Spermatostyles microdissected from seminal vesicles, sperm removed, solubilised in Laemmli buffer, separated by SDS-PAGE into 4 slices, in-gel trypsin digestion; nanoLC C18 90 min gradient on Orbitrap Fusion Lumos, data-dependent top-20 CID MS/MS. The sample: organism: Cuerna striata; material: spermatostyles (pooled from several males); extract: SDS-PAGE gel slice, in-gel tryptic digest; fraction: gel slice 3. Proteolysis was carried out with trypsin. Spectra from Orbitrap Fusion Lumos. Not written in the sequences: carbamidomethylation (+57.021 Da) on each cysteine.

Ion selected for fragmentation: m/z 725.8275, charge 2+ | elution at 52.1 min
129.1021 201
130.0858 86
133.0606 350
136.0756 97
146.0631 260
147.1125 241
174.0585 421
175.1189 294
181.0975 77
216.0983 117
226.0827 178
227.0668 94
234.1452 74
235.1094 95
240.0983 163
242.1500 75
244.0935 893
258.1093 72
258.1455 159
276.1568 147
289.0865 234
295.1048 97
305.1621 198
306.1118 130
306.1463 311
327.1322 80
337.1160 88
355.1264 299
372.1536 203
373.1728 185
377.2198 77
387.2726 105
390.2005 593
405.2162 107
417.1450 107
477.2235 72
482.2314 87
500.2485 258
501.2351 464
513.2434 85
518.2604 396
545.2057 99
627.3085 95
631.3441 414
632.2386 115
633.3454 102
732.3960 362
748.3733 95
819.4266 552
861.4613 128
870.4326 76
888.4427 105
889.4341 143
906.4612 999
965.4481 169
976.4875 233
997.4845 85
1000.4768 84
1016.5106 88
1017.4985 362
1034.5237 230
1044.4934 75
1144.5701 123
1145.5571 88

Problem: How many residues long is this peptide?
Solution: A total of 12 residues.

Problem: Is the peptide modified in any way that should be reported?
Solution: Yes, this peptide has acetylation on the N-terminus.

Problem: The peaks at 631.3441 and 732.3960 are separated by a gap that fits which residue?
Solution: The distance between the peaks is 101.0519, which fits the residue mass of threonine (T), 101.0477.

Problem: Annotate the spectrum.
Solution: 147.11 (y1 +K); 276.16 (y2 +E); 390.20 (y3 +N); 518.26 (y4 +Q); 631.34 (y5 +L); 732.40 (y6 +T); 819.43 (y7 +S); 906.46 (y8 +S); 1034.52 (y9 +Q); 174.06 (b1 +(+42.01)-M); 289.09 (b2 +D); 417.15 (b3 +Q); 545.21 (b4 +Q); 632.24 (b5 +S); 129.10 (y1-H2O); 130.09 (y1-NH3); 258.15 (y2-H2O); 373.17 (y3-NH3); 500.25 (y4-H2O); 501.24 (y4-NH3); 888.44 (y8-H2O); 889.43 (y8-NH3); 1016.51 (y9-H2O); 1017.50 (y9-NH3); 1144.57 (y10-H2O); 1145.56 (y10-NH3); 146.06 (a1); 216.10 (internal-QS); 242.15 (internal-LQ); 244.09 (internal-DQ); 372.15 (internal-DQQ)

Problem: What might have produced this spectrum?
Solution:
  (+42.01)-MDQQSSTLQNEK | confident, 99%

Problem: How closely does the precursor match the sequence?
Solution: m/z (calc) = 725.8276; error = -0.1 ppm.

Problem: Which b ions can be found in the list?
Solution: b1, b2, b3, b4 and b5.

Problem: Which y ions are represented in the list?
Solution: y1, y2, y3, y4, y5, y6, y7, y8 and y9.